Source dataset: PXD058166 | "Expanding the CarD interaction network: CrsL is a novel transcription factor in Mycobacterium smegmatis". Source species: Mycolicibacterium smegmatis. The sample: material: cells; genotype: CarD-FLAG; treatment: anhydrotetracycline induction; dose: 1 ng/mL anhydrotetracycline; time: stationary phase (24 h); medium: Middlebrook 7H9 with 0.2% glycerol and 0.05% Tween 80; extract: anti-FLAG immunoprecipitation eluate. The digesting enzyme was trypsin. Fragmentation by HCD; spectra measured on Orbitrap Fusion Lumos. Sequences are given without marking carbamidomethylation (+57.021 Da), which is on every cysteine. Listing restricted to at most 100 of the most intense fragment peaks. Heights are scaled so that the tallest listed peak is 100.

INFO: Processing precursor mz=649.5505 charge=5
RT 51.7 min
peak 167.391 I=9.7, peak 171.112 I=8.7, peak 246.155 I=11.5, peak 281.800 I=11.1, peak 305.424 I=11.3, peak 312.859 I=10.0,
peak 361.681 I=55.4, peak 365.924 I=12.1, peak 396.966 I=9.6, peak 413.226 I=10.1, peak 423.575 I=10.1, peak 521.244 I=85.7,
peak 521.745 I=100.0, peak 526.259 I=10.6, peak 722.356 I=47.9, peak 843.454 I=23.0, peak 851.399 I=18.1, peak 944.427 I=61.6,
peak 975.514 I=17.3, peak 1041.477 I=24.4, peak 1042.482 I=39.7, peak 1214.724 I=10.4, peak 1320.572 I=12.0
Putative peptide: WIADKTNPGLLHPIEPPSLLSIEPPDHTR
Probability correct: 60%
Also possible: something unlisted, probability 40%
Precursor neutral mass: 3242.716 Da
Marked peaks:
361.681: y6^2
413.226: y3
526.259: y9^2
722.356: y6
843.454: b15^2
851.399: y7
975.514: b18-NH3^2